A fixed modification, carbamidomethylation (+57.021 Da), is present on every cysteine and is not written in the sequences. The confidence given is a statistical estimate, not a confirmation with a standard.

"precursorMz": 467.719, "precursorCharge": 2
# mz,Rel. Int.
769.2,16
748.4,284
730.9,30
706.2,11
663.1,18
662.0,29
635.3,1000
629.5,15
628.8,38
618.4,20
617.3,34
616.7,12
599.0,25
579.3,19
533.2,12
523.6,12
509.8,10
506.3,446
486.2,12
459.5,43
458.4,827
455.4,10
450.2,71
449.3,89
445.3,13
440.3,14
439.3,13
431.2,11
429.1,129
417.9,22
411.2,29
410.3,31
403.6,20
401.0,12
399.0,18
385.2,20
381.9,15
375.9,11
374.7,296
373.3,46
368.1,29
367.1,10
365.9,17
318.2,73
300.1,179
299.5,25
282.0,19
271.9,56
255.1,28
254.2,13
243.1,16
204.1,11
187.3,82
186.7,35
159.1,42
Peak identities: 318.2: y3, 449.3: y4, 506.3: y5, 635.3: y6, 748.4: y7, 374.7: y7(2+), 410.3: y8(2+), 300.1: b3, 429.1: b4, 159.1: a2, 187.3: b2 or y2-17, 458.4: parent-18(2+)
Peptide call: DAIEGMNGK
ID confidence: 99%
Chemical formula: C37H63N11O15S
Calculated mass: 933.4226 Da
Measured neutral mass: 933.423 Da
Stretches of unproven order: N7-K9

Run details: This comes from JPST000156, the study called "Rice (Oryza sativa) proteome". Derived from Oryza sativa. Sample conditions: material: undifferentiated cultured cells; extract: tryptic digest; fraction: SCX fraction 1. Protease: trypsin. Spectrometer: LTQ Orbitrap. The fragment scans are low resolution (about ±0.5 m/z).